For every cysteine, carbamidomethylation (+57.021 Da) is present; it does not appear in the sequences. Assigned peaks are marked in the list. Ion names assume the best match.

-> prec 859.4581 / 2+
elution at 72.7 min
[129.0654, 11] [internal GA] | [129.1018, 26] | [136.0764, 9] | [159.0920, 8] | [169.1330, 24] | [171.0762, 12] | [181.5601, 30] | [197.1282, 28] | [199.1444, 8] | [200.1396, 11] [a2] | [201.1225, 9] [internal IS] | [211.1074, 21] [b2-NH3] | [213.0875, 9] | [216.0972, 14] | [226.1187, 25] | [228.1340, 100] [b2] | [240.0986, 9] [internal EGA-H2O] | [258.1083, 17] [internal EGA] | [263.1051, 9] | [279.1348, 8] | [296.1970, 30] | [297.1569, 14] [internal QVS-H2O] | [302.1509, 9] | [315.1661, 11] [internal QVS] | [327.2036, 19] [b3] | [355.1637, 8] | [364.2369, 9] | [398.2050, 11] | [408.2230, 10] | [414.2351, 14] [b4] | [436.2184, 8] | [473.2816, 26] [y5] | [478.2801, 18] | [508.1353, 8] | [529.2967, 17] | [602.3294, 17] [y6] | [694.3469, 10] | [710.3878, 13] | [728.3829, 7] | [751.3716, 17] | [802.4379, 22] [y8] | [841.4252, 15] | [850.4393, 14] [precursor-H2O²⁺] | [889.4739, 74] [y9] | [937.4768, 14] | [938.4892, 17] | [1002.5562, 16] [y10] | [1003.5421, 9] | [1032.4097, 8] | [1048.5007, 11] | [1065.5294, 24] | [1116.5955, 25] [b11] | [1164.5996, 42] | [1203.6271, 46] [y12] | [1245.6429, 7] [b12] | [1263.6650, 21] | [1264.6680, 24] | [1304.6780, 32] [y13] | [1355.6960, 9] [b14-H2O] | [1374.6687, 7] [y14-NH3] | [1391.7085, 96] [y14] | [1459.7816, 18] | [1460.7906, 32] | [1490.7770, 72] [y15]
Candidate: VQVSTSNISSLEGARGL (99%)
PTMs: none
Formula: C71H124N22O27
Theoretical neutral mass: 1716.9006 Da
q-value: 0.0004

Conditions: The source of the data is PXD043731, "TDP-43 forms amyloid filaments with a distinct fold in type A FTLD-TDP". The sample analysed here came from Homo sapiens. Cleavage enzyme: chymotrypsin. Precursors were fragmented using HCD; instrument: Orbitrap Eclipse.